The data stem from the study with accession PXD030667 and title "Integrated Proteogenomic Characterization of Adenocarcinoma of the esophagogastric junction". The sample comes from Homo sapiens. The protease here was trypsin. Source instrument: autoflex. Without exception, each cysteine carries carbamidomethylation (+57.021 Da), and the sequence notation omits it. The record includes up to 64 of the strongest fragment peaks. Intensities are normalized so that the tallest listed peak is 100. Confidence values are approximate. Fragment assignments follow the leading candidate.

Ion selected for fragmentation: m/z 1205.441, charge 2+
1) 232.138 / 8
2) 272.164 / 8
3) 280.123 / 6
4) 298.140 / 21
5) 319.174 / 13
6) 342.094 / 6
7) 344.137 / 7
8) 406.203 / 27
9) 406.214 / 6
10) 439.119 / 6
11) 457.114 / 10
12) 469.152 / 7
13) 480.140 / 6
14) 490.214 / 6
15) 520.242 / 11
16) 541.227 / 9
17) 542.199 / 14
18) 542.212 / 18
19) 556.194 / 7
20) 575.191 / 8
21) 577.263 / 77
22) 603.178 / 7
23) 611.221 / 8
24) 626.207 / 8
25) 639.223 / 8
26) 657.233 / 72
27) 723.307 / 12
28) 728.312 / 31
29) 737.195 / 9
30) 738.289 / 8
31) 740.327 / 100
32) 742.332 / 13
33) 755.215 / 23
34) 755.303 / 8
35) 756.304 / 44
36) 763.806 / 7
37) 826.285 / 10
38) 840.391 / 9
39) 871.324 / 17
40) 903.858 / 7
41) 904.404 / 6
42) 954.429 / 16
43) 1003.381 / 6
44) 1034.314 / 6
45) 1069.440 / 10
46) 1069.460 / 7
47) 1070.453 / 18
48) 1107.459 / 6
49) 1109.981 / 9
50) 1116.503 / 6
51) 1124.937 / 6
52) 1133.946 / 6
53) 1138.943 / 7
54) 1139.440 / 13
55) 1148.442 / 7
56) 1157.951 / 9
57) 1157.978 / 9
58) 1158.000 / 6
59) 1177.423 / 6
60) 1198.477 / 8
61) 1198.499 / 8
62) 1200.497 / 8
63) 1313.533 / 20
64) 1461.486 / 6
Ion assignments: 232.138 (y2), 298.140 (b3-98), 319.174 (y3), 406.203 (y4), 520.242 (y5), 542.212 (b5-98), 577.263 (y6), 657.233 (b6-98), 723.307 (y7-17), 737.195 (b6-18), 740.327 (y7), 755.215 (b6), 756.304 (b7-98), 871.324 (b8-98), 954.429 (y9), 1069.460 (y10), 1198.499 (y11)
Assignment: S(ph)IDDEDVDENEDDVYGNSSGR
Assignment confidence: 0.99
Runners-up: none found
Elemental formula: C91H137N26O49P
Calculated monoisotopic mass: 2408.8765 Da
Intensity explained: 54%
Backbone bonds with an ion: 10 of 20
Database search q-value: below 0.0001
Neutral mass: 2408.867 Da